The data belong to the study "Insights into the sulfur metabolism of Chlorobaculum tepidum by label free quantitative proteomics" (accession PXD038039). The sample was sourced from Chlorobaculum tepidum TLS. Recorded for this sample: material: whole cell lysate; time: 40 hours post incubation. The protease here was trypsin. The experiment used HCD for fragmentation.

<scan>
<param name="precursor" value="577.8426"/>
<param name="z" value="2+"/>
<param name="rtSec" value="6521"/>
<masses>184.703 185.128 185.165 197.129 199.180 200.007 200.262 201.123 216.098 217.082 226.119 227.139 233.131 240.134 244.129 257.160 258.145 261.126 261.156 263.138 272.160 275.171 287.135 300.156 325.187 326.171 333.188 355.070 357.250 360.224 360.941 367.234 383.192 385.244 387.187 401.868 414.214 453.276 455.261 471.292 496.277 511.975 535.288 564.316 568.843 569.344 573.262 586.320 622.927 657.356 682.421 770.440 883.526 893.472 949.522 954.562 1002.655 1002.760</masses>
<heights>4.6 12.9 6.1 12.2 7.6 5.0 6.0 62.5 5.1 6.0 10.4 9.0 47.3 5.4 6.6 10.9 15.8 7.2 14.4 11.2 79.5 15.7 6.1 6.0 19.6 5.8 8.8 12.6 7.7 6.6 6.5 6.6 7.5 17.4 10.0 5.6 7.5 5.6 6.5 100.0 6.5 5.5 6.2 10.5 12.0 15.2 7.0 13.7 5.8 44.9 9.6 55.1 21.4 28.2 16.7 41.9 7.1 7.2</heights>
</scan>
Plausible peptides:
* SIALIADPVQK (99%)
Error: -0.0 ppm
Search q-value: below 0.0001
Protein's organism: Chlorobaculum tepidum
Observed mass: 1153.671 Da
Residues whose order the peaks leave open: S1-I2, P8-V9, Q10-K11
Fragment matches: 275.171 -> y2 +QK, 471.292 -> y4 +PV, 586.320 -> y5 +D, 657.356 -> y6 +A, 770.440 -> y7 +I, 883.526 -> y8 +L, 954.562 -> y9 +A, 201.123 -> b2 +SI, 272.160 -> b3 +A, 385.244 -> b4 +L, 257.160 -> y2-H2O, 258.145 -> y2-NH3, 367.234 -> b4-H2O, 357.250 -> a4, 568.843 -> parent-H2O^2, 185.128 -> int. IA, 197.129 -> int. PV, 300.156 -> int. IAD, 325.187 -> int. PVQ, 383.192 -> int. ADPV, 569.344 -> parent-H2O^2 iso1